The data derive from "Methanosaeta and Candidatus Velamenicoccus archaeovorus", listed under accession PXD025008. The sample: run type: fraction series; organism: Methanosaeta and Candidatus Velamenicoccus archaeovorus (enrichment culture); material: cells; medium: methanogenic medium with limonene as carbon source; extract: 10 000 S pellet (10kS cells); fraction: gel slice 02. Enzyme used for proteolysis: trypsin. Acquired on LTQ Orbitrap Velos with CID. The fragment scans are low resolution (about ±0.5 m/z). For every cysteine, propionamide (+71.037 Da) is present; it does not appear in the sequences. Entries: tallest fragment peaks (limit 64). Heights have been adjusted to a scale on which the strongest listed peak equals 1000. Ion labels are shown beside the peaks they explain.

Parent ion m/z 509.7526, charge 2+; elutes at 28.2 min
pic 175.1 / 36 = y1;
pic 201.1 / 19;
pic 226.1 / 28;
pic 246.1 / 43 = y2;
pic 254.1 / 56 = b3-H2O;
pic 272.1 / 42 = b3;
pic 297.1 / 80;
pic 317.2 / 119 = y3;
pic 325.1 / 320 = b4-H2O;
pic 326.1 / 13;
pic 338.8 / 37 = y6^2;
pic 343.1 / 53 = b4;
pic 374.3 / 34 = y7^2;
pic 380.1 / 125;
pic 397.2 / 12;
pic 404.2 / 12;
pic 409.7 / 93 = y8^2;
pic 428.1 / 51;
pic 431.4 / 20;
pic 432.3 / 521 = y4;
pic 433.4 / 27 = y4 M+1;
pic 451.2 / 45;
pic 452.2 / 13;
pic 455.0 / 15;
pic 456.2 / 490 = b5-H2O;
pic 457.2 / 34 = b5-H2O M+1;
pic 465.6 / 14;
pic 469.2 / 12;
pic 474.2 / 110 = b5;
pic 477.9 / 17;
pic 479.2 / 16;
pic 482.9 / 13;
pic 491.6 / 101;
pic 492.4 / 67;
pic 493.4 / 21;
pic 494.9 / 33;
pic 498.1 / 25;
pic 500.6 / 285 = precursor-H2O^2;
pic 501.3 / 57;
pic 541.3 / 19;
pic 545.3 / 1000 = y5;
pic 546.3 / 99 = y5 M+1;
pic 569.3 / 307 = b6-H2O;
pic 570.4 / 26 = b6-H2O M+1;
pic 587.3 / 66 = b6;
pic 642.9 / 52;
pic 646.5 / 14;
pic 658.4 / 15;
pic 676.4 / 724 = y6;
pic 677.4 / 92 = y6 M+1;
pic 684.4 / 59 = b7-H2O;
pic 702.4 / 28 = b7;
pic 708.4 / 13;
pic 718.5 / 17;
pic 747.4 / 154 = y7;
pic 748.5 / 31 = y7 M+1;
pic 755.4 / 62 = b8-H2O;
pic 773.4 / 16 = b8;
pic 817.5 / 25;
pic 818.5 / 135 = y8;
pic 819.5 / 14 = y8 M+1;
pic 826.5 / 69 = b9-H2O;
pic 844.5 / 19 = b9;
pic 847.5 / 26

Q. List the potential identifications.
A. EAAAMLDAAR, probability 0.99

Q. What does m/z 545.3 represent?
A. m/z 545.3 is labelled y5, which refers to the last 5 residues (LDAAR), charge 1+.

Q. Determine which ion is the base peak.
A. m/z 545.3: y5, the last 5 residues (LDAAR), charge 1+.

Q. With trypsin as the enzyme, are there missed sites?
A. None.